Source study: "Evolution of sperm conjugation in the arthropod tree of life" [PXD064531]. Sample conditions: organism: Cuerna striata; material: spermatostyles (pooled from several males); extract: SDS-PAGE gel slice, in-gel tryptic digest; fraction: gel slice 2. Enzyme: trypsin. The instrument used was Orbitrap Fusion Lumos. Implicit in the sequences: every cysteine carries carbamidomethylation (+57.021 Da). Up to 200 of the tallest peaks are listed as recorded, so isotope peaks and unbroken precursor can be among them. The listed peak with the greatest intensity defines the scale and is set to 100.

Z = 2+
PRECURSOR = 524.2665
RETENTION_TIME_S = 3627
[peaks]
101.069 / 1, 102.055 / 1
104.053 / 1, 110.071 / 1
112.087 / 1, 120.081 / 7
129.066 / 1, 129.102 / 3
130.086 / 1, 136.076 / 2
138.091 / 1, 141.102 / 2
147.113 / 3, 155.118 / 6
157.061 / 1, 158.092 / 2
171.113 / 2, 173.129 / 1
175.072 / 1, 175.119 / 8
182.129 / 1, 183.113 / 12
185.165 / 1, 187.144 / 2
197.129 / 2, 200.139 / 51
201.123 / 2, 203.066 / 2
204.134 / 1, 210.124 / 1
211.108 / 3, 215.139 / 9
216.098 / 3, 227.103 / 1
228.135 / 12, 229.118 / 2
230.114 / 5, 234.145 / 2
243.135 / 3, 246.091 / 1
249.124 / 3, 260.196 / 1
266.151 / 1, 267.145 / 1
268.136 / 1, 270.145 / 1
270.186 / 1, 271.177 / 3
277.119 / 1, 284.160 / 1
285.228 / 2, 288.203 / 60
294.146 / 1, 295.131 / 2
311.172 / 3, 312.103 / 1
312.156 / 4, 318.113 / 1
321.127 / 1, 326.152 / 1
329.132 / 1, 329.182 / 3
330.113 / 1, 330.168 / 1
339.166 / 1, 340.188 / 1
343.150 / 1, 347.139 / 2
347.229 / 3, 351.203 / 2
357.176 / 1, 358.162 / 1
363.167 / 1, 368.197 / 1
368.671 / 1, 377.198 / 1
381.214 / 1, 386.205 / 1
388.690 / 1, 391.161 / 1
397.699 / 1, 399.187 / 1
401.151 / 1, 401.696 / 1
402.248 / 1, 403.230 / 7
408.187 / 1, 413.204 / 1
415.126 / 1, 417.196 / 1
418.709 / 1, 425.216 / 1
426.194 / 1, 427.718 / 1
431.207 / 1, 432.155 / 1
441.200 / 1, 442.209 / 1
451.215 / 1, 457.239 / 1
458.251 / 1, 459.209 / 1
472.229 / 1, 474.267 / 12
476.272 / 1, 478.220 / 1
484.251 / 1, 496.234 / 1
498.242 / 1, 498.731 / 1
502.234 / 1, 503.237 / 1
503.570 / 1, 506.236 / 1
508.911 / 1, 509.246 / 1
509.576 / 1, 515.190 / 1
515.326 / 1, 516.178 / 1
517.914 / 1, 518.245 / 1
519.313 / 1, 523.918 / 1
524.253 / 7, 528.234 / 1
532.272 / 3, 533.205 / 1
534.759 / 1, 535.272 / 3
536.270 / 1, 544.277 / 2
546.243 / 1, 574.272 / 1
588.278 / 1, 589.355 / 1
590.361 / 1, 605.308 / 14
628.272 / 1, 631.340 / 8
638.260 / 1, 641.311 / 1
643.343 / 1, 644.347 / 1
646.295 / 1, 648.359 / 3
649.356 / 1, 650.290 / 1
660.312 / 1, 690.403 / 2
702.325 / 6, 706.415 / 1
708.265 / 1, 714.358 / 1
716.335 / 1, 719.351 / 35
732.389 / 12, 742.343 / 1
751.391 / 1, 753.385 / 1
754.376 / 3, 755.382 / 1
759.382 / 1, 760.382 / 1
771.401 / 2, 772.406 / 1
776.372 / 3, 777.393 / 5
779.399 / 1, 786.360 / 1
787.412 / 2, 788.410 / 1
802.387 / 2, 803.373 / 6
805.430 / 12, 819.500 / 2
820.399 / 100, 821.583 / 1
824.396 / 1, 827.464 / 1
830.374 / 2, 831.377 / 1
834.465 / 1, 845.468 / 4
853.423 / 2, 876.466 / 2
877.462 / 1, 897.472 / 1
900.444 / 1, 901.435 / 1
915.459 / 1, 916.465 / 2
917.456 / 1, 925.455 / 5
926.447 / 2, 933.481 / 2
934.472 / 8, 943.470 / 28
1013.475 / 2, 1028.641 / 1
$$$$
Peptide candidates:
1. NLTNMADLR, confident, 99%
Chemical formula: C42H74N14O15S | Intensity explained: 58% | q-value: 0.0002 | Precursor neutral mass: 1046.518 Da | Stretches of unproven order: none
Peak labels:
104.053,M immonium
112.087,R-NH3 immonium
158.092,y1-NH3
175.119,y1
187.144,internal-LT-CO
197.129,internal-LT-H2O
200.139,a2
201.123,internal-DL-CO
210.124,b2-H2O
211.108,b2-NH3
215.139,internal-LT
216.098,internal-TN
228.135,b2
229.118,internal-DL
246.091,internal-NM
271.177,y2-NH3
288.203,y2
311.172,b3-H2O
312.156,b3-NH3
318.113,internal-MAD
329.182,b3
347.139,internal-TNM
386.205,y3-NH3
401.696,y7-H2O^2+
403.230,y3
425.216,b4-H2O
426.194,b4-NH3
432.155,internal-NMAD
457.239,y4-NH3
474.267,y4
588.278,y5-NH3
605.308,y5
628.272,b6-NH3
702.325,y6-NH3
719.351,y6
802.387,y7-H2O
803.373,y7-NH3
820.399,y7
933.481,y8
Likely also present: FEQVYFSK [z=2] - y1 147.113, y2 234.145, b2 277.119, y3 381.214, y4 544.277, y5 643.343, y6 771.401, y7 900.444